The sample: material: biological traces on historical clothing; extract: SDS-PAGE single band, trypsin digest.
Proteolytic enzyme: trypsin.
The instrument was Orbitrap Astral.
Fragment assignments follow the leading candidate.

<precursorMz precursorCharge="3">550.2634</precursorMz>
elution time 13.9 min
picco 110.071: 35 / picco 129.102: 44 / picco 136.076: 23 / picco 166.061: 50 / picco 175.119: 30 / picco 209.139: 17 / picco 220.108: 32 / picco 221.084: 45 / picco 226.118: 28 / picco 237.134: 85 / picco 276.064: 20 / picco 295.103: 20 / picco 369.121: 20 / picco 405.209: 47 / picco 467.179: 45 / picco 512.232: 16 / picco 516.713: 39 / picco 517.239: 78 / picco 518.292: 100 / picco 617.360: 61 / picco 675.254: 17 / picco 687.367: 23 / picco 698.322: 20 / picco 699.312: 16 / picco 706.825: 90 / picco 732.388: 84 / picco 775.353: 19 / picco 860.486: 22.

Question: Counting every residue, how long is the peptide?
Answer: 13 residues.

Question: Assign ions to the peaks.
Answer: y1 = 175.119, y3 = 405.209, y4 = 518.292, y5 = 617.360, y6 = 732.388, y7 = 860.486, y11^2 = 706.825, y12^2 = 775.353, y12^3 = 517.239, b2 = 237.134, b5 = 675.254, b8^2 = 516.713, a2 = 209.139, internal DC[Carbamidomethyl] = 276.064, immonium H = 110.071, immonium Y = 136.076

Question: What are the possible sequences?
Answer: VHDC[Carbamidomethyl]YNKDVITER
Confidence: 0.99
Runners-up: n/a